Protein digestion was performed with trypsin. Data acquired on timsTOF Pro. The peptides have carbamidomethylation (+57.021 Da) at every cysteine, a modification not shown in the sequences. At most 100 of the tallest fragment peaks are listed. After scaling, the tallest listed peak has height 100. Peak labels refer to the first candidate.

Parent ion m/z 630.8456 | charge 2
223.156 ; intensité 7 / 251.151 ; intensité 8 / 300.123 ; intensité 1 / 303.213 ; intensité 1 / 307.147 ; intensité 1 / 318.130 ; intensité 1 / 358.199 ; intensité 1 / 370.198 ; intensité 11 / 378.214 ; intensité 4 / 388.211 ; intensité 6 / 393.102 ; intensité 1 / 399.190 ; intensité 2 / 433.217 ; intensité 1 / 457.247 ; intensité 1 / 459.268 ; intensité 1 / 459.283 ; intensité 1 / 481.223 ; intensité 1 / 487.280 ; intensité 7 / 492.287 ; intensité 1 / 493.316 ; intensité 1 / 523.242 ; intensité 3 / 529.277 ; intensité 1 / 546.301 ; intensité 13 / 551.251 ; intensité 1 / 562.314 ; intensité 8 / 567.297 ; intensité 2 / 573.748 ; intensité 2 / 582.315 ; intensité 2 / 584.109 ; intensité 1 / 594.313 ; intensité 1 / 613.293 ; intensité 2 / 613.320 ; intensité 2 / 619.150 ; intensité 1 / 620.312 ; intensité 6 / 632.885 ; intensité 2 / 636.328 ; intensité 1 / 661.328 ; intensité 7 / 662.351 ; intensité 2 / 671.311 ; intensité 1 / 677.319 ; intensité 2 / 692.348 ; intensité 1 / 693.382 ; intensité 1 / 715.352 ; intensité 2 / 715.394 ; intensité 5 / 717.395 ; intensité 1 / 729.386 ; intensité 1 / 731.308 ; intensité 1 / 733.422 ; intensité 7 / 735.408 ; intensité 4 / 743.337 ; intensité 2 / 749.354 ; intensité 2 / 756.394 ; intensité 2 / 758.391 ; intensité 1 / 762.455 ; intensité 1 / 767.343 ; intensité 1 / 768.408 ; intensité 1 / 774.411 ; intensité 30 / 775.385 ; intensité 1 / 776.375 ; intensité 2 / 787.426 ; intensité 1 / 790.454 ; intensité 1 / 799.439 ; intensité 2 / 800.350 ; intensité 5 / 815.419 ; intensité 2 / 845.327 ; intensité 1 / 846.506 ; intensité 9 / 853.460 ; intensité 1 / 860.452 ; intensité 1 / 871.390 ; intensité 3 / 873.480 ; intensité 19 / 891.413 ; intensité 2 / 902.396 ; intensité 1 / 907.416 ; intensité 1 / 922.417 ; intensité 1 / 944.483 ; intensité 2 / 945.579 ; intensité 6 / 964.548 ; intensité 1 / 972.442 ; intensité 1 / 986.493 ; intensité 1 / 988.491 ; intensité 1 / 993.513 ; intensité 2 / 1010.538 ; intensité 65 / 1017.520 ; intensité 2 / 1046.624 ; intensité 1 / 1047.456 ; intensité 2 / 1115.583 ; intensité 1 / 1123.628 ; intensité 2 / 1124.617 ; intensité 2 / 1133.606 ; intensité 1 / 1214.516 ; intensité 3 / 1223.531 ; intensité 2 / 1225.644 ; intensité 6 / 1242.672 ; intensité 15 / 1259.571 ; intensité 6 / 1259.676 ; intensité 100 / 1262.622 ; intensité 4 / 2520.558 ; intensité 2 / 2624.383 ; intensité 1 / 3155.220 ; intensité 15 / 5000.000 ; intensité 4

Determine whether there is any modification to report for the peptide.
No, none.

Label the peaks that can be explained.
mz,ion
223.156,a2+
251.151,b2+
358.199,b6++
370.198,b3-H2O+
388.211,b3+
433.217,y4+
459.283,a4+
487.280,b4+
529.277,y5-NH3+
546.301,y5+
562.314,y10++
661.328,y6+
715.394,b6+
756.394,y7-H2O+
774.411,y7+
873.480,y8+
993.513,y9-NH3+
1010.538,y9+
1123.628,y10+

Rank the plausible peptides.
HLHVLDLSGNR (99%)

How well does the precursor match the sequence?
The calculated m/z equals 630.8440; accordingly, the error equals +2.5 ppm.

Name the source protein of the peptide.
PDZ domain-containing protein (EDS130_LOCUS21728, A0A814RKG3, Adineta ricciae), residues 361 to 371; number of other genes with the same peptide: 20.